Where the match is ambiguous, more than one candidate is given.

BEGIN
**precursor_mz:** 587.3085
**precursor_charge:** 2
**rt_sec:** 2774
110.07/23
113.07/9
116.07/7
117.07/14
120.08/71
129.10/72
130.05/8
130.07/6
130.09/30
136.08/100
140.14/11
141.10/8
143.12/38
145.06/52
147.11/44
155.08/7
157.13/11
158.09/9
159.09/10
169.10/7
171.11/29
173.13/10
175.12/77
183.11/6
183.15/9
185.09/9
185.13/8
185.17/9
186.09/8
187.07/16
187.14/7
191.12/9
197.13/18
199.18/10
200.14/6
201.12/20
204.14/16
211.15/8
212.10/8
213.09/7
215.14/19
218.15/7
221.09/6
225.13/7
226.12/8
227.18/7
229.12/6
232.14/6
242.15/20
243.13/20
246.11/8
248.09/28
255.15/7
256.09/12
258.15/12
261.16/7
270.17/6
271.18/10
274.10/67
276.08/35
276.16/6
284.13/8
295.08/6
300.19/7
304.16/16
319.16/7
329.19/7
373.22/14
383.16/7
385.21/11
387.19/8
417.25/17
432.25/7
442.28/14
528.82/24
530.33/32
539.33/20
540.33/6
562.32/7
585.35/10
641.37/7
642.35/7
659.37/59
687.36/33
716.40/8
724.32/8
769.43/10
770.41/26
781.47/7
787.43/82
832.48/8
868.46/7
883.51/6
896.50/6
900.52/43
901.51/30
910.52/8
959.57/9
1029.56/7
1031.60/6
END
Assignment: SGELQELLER
Reliability: 0.99
Close rivals: none found
Mods: none | Chemical formula: C49H84N14O19 | Precursor error: -1.1 ppm | Matched intensity: 32% | Cleavages seen: 8 of 9 | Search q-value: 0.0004
Identified fragments: 117.07 -> a2, 145.06 -> b2, 158.09 -> y1-NH3, 175.12 -> y1, 246.11 -> a3, 256.09 -> b3-H2O, 274.10 -> b3, 304.16 -> y2, 385.21 -> y6-H2O²⁺, 387.19 -> b4, 417.25 -> y3, 530.33 -> y4, 641.37 -> y5-H2O, 642.35 -> y5-NH3, 659.37 -> y5, 769.43 -> y6-H2O, 770.41 -> y6-NH3, 787.43 -> y6, 900.52 -> y7, 1029.56 -> y8

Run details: Proteins were digested with trypsin. Fragmentation mode: HCD.